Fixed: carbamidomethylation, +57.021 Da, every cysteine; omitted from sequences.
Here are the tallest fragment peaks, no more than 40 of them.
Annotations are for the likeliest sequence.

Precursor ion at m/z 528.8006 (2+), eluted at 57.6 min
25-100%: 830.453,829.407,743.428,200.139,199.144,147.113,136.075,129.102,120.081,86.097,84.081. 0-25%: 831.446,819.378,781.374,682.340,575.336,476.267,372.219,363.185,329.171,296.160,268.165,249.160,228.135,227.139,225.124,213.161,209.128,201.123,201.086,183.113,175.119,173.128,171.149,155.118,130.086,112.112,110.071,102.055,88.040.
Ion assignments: 147.113 -> y1 +K, 363.185 -> y3 +TD, 476.267 -> y4 +I, 575.336 -> y5 +V, 743.428 -> y7 +PA, 372.219 -> y7^2, 830.453 -> y8 +S, 227.139 -> b2 +[+26.0157]-LS, 129.102 -> y1-H2O, 130.086 -> y1-NH3, 209.128 -> b2-H2O, 296.160 -> b3-H2O, 112.112 -> a1, 199.144 -> a2, 213.161 -> internal VI, 268.165 -> internal PAV, 84.081 -> imm. K-NH3, 86.097 -> imm. L/I, 88.040 -> imm. D
Rank 1: [+26.0157]-LSSPAVITDK, probability 85% / something else, probability 15%
Modifications: an acetaldehyde adduct on the N-terminus
Calculated mass: 1055.5863 Da
Intensity explained: 54%
Backbone bonds with an ion: 6 of 9
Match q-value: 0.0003
Organism: Homo sapiens

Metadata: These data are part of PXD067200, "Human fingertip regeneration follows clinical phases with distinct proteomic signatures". Sampled organism(s): Homo sapiens. Experimental condition: material: wound fluid; clinical group: fingertip amputation wound; treatment: silicone finger cap. Peptides were produced with trypsin as the protease. Analysis was carried out on Q Exactive HF.